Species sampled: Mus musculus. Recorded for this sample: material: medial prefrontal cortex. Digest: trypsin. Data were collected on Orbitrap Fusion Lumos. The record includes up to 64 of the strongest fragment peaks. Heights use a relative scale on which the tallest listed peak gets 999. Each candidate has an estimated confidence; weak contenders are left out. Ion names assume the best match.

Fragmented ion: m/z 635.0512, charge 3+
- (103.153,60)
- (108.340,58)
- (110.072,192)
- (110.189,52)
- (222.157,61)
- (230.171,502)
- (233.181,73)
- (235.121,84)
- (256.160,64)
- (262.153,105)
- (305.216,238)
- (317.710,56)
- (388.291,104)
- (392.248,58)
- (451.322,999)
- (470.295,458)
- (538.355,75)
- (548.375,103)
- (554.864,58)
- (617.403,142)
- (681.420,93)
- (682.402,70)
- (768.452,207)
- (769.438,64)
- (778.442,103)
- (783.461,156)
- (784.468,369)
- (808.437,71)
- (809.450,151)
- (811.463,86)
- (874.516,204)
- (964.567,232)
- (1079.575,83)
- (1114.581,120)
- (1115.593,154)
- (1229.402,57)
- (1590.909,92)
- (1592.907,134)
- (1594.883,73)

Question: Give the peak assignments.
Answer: {"451.322": "y1 +K[TMTpro]", "681.420": "y3 +TE", "768.452": "y4 +S", "964.567": "y6 +PV", "1079.575": "y7 +D", "392.248": "b1 +[TMTpro]-S", "470.295": "b3++ +K[TMTpro]D", "305.216": "whole tag"}

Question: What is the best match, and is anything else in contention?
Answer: {"[TMTpro]-SK[TMTpro]DPVSTEK[TMTpro]": "99%"}